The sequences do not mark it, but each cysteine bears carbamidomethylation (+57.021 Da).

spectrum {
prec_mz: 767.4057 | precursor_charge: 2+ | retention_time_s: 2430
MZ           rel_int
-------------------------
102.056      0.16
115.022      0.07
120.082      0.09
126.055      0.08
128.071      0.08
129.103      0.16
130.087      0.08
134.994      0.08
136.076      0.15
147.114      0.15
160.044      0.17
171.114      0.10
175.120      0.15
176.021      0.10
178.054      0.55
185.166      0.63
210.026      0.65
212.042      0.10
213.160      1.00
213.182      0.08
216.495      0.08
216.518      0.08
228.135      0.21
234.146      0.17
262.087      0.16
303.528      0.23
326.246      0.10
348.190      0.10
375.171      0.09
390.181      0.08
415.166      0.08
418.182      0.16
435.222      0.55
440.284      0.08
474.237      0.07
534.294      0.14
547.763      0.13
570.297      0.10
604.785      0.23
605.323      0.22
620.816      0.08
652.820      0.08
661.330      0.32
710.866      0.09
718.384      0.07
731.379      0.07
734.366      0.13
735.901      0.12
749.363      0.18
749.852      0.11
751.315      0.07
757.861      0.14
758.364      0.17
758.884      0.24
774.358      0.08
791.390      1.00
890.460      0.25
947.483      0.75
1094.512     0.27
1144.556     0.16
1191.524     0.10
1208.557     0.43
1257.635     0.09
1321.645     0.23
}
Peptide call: IVINM(+15.99)GVGEAVSNSK - 0.99
Formula: C64H112N18O23S | Error: +6.5 ppm | Matched intensity: 68% | Bond coverage: 14 of 14 | Source protein: Large ribosomal subunit protein uL5 (rplE, A0ABT6T991) | Protein positions: 35-49 | Neutral mass: 1532.797 Da
Assigned peaks: 213.160 b_2; 791.390 y_8; 947.483 y_10; 185.166 a_2; 435.222 y_4; 1208.557 y_12; 661.330 y_13++; 1094.512 y_11; 890.460 y_9; 758.884 parent-NH3++; 604.785 y_12++; 1321.645 y_13; 605.323 y_6; 228.135 internal IN; 234.146 y_2; 102.056 immonium E; 129.103 y_1-H2O; 262.087 internal NM(+15.99); 1144.556 y_12-CH4SO; 147.114 y_1; 534.294 y_5; 734.366 y_7; 547.763 y_11++; 1191.524 y_12-NH3; 326.246 b_3; 348.190 y_3; 171.114 internal AV; 570.297 b_5-NH3; 710.866 y_14++; 375.171 internal INM(+15.99); 774.358 y_8-NH3; 652.820 y_13-NH3++; 440.284 b_4; 130.087 y_1-NH3; 474.237 y_10++

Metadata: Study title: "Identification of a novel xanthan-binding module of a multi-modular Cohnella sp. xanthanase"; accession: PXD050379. The sample was sourced from Cohnella sp. Sample conditions: strain: 56 VKM B-36720; genome: JAZDQE000000000; material: culture supernatant (secretome); extract: in-gel tryptic digest. The peptides come from proteins digested with trypsin. Setup: Q Exactive HF, HCD.